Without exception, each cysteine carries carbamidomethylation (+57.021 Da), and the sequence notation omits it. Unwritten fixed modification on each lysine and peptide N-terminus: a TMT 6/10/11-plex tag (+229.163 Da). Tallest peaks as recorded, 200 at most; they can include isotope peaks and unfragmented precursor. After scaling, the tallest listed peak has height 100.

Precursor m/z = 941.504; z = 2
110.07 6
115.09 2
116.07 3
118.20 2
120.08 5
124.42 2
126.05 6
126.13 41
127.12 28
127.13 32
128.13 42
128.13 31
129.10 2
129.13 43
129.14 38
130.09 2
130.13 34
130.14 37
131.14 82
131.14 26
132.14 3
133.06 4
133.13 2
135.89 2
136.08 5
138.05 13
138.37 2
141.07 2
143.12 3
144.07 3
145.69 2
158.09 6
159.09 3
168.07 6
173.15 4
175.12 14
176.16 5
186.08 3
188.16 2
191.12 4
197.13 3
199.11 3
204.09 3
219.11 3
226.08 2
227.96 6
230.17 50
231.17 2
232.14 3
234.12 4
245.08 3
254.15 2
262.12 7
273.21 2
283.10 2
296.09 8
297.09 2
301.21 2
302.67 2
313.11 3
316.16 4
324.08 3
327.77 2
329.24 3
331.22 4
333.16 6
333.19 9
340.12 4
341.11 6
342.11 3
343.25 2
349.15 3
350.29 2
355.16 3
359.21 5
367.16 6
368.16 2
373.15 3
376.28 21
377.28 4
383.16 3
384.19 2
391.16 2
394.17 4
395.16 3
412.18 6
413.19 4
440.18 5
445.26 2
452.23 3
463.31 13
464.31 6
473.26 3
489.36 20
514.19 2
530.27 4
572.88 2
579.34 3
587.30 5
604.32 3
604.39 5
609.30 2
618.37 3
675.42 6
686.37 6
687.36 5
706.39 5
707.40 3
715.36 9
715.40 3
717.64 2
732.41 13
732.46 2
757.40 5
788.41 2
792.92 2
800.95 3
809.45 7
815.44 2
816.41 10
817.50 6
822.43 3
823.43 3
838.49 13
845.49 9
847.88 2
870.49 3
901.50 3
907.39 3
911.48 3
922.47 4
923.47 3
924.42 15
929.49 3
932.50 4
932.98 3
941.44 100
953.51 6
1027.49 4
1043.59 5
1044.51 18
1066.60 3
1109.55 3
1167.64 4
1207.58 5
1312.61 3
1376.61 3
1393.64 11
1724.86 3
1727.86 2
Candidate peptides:
- ENNQTIDYADIK (0.99)
Matched intensity: 56%
Bond coverage: 11 of 11
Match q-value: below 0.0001
From protein: rRNA methyltransferase 3, mitochondrial (CG14100, Q9VW14)
Taxon: Drosophila melanogaster
Assigned peaks:
- tag reporter, 131.14
- intact tag, 230.17
- tag reporter, 129.13
- tag reporter, 128.13
- tag reporter, 126.13
- tag reporter, 129.14
- tag reporter, 130.14
- tag reporter, 130.13
- tag reporter, 127.13
- tag reporter, 128.13
- tag reporter, 127.12
- tag reporter, 131.14
- y(1), 376.28
- y(2), 489.36
- b(7), 1044.51
- y(5), 838.49
- b(10), 1393.64
- b(5), 816.41
- b(4), 715.36
- y(4), 675.42
- y(6), 953.51
- b(1), 359.21
- b(8), 1207.58
- b(3), 587.30
- a(4), 687.36
- imm. Y, 136.08
- y(3), 604.39
- y(8), 1167.64
- prec-H2O^2+, 932.50
- y(1) M+1, 377.28
- a(1), 331.22
- b(7)-NH3, 1027.49
- b(6), 929.49
- tag reporter M+1, 132.14
- b(10)-NH3, 1376.61
- prec-NH3^2+, 932.98
- b(2), 473.26
- y(7), 1066.60
- a(6), 901.50
- b(6)-H2O, 911.48
- a(5), 788.41
- intact tag M+1, 231.17
- a(2), 445.26

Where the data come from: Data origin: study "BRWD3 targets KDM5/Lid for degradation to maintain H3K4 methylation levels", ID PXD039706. The biological material was derived from Drosophila melanogaster. Conditions of this sample: material: embryos; time: 18-24 h after egg laying; extract: anti-HA immunoprecipitation; mixed conditions: BRWD3-HA IP and Oregon-R control IP, 3 replicates each. The enzyme used for digestion was trypsin. Note that the data were acquired on Orbitrap Fusion with HCD fragmentation.